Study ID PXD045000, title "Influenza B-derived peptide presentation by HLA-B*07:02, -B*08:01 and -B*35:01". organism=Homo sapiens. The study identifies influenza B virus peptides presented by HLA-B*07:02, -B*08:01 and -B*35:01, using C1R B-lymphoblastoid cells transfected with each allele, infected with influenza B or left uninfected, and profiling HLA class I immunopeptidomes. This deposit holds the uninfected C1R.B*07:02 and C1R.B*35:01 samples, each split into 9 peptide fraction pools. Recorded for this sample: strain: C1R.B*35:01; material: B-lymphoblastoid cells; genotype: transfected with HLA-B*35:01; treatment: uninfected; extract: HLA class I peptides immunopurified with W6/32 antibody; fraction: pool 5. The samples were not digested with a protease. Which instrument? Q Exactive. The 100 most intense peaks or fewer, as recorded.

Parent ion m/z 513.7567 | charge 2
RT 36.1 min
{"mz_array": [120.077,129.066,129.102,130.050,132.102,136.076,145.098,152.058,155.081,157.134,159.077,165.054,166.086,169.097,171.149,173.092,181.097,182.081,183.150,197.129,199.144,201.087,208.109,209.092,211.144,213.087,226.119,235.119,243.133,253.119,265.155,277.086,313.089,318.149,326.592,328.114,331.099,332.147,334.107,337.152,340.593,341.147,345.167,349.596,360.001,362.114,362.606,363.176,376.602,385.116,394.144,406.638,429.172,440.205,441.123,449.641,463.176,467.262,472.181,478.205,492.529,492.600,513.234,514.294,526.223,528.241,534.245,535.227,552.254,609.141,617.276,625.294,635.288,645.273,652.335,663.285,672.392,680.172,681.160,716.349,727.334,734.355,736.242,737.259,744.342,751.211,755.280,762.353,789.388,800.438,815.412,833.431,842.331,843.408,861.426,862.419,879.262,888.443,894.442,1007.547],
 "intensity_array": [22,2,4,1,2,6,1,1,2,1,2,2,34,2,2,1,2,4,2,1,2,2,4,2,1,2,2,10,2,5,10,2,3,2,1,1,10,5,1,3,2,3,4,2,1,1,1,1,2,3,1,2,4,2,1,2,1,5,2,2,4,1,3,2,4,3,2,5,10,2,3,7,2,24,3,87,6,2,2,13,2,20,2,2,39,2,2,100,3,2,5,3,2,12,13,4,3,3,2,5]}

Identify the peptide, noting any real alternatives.
HPQDGQVVF (confident)

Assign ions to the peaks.
y1 at 166.086 | internal VV-CO at 171.149 | internal VV at 199.144 | internal PQ at 226.119 | b2 at 235.119 | y2 at 265.155 | b6^2+ at 332.147 | internal PQD at 341.147 | b3-H2O at 345.167 | b3 at 363.176 | internal QDGQ at 429.172 | b4 at 478.205 | internal PQDGQ at 526.223 | b5 at 535.227 | internal PQDGQV at 625.294 | a6 at 635.288 | b6-H2O at 645.273 | b6 at 663.285 | a7 at 734.355 | b7-H2O at 744.342 | b7 at 762.353 | a8 at 833.431 | b8-H2O at 843.408 | b8 at 861.426